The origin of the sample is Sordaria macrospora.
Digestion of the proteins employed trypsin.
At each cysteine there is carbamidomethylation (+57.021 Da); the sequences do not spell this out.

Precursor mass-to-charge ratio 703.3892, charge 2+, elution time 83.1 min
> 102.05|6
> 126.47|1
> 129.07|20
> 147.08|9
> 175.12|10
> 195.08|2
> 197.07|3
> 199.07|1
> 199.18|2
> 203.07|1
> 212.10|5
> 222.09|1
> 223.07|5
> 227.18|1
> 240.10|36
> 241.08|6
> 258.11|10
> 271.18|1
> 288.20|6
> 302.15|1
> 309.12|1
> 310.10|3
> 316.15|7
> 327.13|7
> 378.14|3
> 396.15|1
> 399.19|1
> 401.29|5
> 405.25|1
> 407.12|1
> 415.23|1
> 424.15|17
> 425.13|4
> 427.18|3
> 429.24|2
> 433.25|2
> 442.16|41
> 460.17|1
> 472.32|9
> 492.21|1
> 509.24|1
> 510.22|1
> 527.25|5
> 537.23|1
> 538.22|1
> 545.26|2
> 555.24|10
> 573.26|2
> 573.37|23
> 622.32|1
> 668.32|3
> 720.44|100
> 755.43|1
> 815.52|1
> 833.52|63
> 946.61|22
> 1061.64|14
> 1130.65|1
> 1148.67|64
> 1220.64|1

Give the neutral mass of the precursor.
1404.764 Da. Working: subtract the proton mass 1.00728 from the m/z, then multiply by 2.

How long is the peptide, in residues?
Length: 12 residues.

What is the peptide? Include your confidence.
#1 EQSDLIFTAILR: 0.99

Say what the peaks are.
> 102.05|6 a1
> 126.47|1 none
> 129.07|20 none
> 147.08|9 none
> 175.12|10 y1
> 195.08|2 none
> 197.07|3 none
> 199.07|1 none
> 199.18|2 int(LI-CO)
> 203.07|1 int(SD)
> 212.10|5 none
> 222.09|1 none
> 223.07|5 none
> 227.18|1 int(LI)
> 240.10|36 b2-H2O
> 241.08|6 b2-NH3
> 258.11|10 b2
> 271.18|1 y2-NH3
> 288.20|6 y2
> 302.15|1 none
> 309.12|1 none
> 310.10|3 none
> 316.15|7 int(SDL)
> 327.13|7 b3-H2O
> 378.14|3 none
> 396.15|1 none
> 399.19|1 none
> 401.29|5 y3
> 405.25|1 none
> 407.12|1 none
> 415.23|1 none
> 424.15|17 none
> 425.13|4 none
> 427.18|3 none
> 429.24|2 int(SDLI)
> 433.25|2 int(IFTA)
> 442.16|41 b4-H2O
> 460.17|1 b4
> 472.32|9 y4
> 492.21|1 none
> 509.24|1 none
> 510.22|1 none
> 527.25|5 none
> 537.23|1 none
> 538.22|1 none
> 545.26|2 none
> 555.24|10 b5-H2O
> 573.26|2 none
> 573.37|23 y5
> 622.32|1 none
> 668.32|3 b6-H2O
> 720.44|100 y6
> 755.43|1 none
> 815.52|1 none
> 833.52|63 y7
> 946.61|22 y8
> 1061.64|14 y9
> 1130.65|1 none
> 1148.67|64 y10
> 1220.64|1 none

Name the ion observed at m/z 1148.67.
The identity of the m/z 1148.67 peak is y10: the last 10 residues (SDLIFTAILR), charge 1+.